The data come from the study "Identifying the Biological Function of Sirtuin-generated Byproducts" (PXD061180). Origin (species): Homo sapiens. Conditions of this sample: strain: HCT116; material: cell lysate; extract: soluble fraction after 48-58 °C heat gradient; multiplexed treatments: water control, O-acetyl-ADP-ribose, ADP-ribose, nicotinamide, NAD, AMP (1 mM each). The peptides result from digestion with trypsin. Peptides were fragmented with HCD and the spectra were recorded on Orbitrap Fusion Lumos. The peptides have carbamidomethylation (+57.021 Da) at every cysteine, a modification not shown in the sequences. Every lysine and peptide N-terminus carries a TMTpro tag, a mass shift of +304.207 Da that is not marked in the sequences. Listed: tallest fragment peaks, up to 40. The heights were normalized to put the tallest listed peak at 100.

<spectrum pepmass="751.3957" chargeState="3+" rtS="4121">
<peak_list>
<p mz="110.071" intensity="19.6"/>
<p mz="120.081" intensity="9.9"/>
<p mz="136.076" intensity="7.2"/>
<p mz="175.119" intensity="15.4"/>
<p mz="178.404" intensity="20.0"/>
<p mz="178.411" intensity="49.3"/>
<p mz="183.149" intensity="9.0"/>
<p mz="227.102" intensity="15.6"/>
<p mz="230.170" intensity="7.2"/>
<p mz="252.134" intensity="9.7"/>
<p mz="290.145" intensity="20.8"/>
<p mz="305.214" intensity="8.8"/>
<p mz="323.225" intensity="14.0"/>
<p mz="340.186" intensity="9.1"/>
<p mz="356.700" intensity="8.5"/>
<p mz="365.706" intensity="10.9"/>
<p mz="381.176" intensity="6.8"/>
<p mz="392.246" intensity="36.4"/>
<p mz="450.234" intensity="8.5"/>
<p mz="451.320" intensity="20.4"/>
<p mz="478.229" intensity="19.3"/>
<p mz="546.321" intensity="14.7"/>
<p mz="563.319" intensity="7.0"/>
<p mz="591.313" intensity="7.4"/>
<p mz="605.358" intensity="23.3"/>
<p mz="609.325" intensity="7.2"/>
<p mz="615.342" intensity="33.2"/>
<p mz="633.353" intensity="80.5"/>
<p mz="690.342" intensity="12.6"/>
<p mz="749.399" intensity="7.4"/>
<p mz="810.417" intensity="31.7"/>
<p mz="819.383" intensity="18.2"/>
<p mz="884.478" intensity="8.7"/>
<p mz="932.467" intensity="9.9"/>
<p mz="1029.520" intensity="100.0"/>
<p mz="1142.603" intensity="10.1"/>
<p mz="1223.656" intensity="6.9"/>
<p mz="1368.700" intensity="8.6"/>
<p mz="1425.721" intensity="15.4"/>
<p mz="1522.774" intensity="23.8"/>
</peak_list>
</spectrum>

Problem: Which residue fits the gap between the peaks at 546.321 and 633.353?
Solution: Between the peaks lies a gap of 87.032, matching serine (S), for which the residue mass is 87.032.

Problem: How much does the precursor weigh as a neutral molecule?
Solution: 2251.165 Da; that is (m/z − 1.00728) times 3.

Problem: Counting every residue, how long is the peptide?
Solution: Peptide length = 19 residues.

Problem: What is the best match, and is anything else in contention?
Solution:
1. SPGSPPGPELPIETALDDR | firm

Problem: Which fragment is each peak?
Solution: 175.119 y1, 227.102 PE internal, 252.134 PPG internal, 290.145 y2, 305.214 whole tag, 340.186 PEL internal, 381.176 PGPE internal, 392.246 b1, 478.229 PPGPE internal, 546.321 b3, 591.313 PPGPEL internal, 605.358 a4, 615.342 b4-18, 633.353 b4, 690.342 y6, 810.417 y15^2, 819.383 y7, 884.478 b7, 932.467 y8, 1029.520 y9, 1142.603 y10, 1223.656 b10, 1368.700 y12, 1425.721 y13, 1522.774 y14

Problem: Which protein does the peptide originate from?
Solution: Partitioning defective 3 homolog (PARD3, Q8TEW0), residues 692 to 710.

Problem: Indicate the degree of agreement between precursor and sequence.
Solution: The calculated m/z comes out at 751.3958, for an error of -0.2 ppm.

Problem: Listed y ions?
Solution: y1, y2, y6, y7, y8, y9, y10, y12, y13, y14 and y15.